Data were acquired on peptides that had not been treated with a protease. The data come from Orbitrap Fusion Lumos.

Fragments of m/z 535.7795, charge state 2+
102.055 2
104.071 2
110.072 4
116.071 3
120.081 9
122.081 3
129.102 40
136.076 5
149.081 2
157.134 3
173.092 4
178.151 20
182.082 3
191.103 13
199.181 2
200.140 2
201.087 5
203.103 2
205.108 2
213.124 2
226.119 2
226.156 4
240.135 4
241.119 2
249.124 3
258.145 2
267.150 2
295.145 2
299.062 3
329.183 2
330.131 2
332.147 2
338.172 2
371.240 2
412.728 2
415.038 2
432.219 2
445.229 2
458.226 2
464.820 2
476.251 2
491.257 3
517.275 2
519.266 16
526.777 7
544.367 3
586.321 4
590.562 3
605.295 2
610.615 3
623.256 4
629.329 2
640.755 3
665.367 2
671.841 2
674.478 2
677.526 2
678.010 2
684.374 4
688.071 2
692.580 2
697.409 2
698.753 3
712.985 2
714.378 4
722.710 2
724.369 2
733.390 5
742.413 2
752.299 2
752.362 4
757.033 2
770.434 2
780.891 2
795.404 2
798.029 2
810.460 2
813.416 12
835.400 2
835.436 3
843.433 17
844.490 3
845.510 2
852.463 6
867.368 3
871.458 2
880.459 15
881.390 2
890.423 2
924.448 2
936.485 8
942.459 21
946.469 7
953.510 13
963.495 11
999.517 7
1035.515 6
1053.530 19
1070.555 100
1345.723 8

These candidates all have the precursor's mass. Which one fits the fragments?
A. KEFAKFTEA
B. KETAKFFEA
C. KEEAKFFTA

The answer is C.

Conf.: 99%
Labelled peaks: {"191.103": "y2+", "338.172": "y3+", "684.374": "y6+", "813.416": "y7+", "942.459": "y8+", "258.145": "b2+", "458.226": "b4+", "586.321": "b5+", "733.390": "b6+", "880.459": "b7+", "491.257": "b8++", "173.092": "y2-H2O+", "795.404": "y7-H2O+", "924.448": "y8-H2O+", "240.135": "b2-H2O+", "241.119": "b2-NH3+", "432.219": "b7-NH3++", "963.495": "b8-H2O+", "852.463": "a7+", "526.777": "prec-H2O++", "1070.555": "prec+", "329.183": "EAK internal", "330.131": "EEA internal", "476.251": "EAKF internal", "102.055": "imm. E", "120.081": "imm. F"}